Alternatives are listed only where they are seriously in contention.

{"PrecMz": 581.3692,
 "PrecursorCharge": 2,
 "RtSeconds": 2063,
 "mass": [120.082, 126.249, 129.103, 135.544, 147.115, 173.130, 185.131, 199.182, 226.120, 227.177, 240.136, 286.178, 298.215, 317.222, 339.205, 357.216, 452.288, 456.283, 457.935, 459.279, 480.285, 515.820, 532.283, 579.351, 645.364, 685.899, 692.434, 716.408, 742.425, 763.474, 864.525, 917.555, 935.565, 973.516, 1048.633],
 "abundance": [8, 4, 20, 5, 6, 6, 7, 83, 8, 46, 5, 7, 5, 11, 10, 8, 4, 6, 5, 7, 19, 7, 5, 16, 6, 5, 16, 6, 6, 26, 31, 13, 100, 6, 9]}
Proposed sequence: LLATALVYGIK [0.99]
Modified residues: none
Share of listed intensity explained: 83%
Bonds covered: 9 of 10
Source protein: Phosphoesterase (C3Y92_02905, A0A4P6HIM3)
Residues: 155-165
Measured neutral mass: 1160.724 Da
Assigned peaks: 129.10: y1-H2O | 147.12: y1 | 185.13: int(LA) | 199.18: a2 | 227.18: b2 | 286.18: int(LAT) | 298.22: b3 | 317.22: y3 | 357.22: int(LATA) | 452.29: b5-H2O | 459.28: y9-H2O 2+ | 480.29: y4 | 515.82: y10-H2O 2+ | 579.35: y5 | 692.43: y6 | 763.47: y7 | 864.53: y8 | 917.56: y9-H2O | 935.57: y9 | 1048.63: y10

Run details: Sample conditions: material: cells; genotype: wild type; treatment: electron donor: methanol; dose: 20 mM; medium: sulfate basal medium with cobalt and vitamin B12; time: mid-exponential phase. Peptides were produced with trypsin as the protease. Spectra were acquired by HCD fragmentation; the instrument was Orbitrap Exploris 480.